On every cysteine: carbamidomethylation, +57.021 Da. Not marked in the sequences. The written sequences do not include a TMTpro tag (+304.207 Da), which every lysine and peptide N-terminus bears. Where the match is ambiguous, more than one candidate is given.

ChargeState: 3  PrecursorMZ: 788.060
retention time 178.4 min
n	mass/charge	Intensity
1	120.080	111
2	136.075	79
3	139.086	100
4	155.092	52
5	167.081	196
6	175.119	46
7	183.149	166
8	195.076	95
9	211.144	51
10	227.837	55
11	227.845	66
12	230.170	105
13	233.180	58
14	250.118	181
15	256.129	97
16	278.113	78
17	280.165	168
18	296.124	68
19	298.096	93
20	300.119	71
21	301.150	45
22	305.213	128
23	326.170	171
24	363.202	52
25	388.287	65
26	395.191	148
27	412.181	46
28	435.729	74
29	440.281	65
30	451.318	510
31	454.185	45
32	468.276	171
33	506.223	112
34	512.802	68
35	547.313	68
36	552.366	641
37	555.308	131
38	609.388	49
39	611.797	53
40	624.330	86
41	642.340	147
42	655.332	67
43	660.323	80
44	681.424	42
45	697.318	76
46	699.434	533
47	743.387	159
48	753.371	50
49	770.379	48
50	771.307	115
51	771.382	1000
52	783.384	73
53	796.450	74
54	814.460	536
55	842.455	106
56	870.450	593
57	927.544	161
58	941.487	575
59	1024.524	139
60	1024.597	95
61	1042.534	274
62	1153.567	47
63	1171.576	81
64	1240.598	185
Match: YSSEVATES[Phospho]PLDFTK
Confidence in the match: 0.99
Elemental formula: C90[13C]14H163N18[15N]4O37P; Calculated mass: 2361.1638 Da; Explained intensity: 73%; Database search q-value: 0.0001; Source protein: Nucleolar complex protein 3 homolog (NOC3L, Q8WTT2); Residues: 779-793; Organism: Homo sapiens; Observed mass: 2361.158 Da; Stretches of unproven order: none
Peaks accounted for: 120.080: immonium F | 136.075: immonium Y | 183.149: int(PL-CO) | 211.144: int(PL) | 305.213: cleaved tag | 326.170: int(PLD) | 440.281: a1 | 451.318: y1 | 468.276: b1 | 512.802: y6²⁺ | 547.313: y7-H3PO4²⁺ | 552.366: y2 | 555.308: b2 | 624.330: b3-H2O | 642.340: b3 | 681.424: y3-H2O | 699.434: y3 | 743.387: a4 | 753.371: b4-H2O | 771.382: b4 | 796.450: y4-H2O | 814.460: y4 | 842.455: a5 | 870.450: b5 | 927.544: y5 | 941.487: b6 | 1024.524: b7-H2O | 1024.597: y6 | 1042.534: b7 | 1153.567: b8-H2O | 1171.576: b8 | 1240.598: b9-H3PO4

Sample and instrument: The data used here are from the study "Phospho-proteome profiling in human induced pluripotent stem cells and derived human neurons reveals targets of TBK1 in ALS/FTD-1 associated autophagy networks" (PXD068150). Taxonomy: Homo sapiens. The sample: method: TMTpro 18-plex, Orbitrap HCD MS2. Enzymatic digestion was performed using trypsin. Fragmentation: HCD.